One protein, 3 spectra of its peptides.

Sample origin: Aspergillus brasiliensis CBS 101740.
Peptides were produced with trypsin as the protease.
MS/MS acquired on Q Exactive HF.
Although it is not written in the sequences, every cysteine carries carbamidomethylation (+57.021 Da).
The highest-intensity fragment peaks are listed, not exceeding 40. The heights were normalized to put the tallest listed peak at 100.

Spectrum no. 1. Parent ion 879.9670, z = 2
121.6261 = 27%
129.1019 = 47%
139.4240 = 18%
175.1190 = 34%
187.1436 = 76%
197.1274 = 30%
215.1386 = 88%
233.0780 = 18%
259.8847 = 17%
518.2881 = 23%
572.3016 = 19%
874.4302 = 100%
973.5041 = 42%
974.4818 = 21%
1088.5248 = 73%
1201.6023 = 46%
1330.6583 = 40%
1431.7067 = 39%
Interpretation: TLLTEIDVGNGQTELR, 99%
Identified fragments:
874.43	y8
215.14	b2
187.14	a2
1088.52	y10
1201.60	y11
973.50	y9
1330.66	y12
1431.71	y13
175.12	y1
197.13	b2-18
518.29	y4

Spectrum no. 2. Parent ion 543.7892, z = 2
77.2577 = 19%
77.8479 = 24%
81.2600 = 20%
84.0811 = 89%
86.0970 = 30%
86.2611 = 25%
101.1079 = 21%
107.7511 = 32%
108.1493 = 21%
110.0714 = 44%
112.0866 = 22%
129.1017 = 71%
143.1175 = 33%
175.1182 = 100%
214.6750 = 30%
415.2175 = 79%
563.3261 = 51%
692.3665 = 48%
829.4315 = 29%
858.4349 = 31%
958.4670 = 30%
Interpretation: KEHEIQFR, 99%
Identified fragments:
175.12	y1
84.08	Imm-K-17
415.22	y6^2
563.33	y4
692.37	y5
110.07	Imm-H
86.10	Imm-L/I
958.47	y7
829.43	y6
112.09	Imm-R-17
101.11	a1

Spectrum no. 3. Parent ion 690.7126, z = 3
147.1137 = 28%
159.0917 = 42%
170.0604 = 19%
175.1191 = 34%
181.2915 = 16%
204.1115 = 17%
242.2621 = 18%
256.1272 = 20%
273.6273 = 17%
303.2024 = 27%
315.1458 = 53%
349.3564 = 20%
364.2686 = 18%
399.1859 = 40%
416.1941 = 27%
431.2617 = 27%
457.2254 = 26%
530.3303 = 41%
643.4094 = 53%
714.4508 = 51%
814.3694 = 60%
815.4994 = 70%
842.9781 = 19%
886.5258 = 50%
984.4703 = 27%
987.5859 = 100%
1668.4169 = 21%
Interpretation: WQTPVSDVAVTATALVQGVK, 99%
Identified fragments:
987.59	y10
815.50	y8
814.37	b7
315.15	b2
643.41	y6
714.45	y7
886.53	y9
159.09	Imm-W
530.33	y5
399.19	int. PVSD
147.11	y1
431.26	y4
303.20	y3
984.47	b9
416.19	b3

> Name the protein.
Phosphoribosylformylglycinamidine synthase (ASPBRDRAFT_118215, A0A1L9UVU0).

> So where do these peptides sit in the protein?
TLLTEIDVGNGQTELR (403-418), WQTPVSDVAVTATALVQGVK (706-725), KEHEIQFR (980-987).

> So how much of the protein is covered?
Covered: 44 of 1361 residues = 3%.